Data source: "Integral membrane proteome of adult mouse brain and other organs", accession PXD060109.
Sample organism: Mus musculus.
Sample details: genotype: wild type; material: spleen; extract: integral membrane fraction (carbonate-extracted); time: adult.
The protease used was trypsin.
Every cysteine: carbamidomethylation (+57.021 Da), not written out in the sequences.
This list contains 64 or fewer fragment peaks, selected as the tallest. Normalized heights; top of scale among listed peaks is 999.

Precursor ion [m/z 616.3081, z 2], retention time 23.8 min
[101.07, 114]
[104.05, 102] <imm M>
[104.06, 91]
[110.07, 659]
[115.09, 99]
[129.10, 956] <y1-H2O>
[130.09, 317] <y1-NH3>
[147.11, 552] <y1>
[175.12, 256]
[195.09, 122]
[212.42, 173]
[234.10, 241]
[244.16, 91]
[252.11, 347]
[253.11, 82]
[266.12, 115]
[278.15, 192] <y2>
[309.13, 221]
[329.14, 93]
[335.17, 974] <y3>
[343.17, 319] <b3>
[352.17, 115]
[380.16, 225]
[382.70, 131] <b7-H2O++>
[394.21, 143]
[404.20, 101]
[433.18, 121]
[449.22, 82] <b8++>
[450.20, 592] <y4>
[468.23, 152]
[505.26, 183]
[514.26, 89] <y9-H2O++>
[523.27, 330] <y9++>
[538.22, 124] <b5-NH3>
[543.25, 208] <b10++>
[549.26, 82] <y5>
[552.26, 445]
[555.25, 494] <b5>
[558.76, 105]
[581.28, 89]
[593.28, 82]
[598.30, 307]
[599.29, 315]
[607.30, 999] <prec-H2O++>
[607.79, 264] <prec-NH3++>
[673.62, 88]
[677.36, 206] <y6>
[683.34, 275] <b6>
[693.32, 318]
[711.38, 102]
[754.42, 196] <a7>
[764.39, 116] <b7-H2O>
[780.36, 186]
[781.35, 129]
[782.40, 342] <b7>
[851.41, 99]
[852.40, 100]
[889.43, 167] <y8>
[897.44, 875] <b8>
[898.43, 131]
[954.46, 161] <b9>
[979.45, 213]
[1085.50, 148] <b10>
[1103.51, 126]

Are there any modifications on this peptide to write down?
Yes. Modification list: deamidation on N8.

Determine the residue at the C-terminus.
K, that is, lysine.

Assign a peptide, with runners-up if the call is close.
ADRPDKVN(+0.98)GMK
Probability: 99%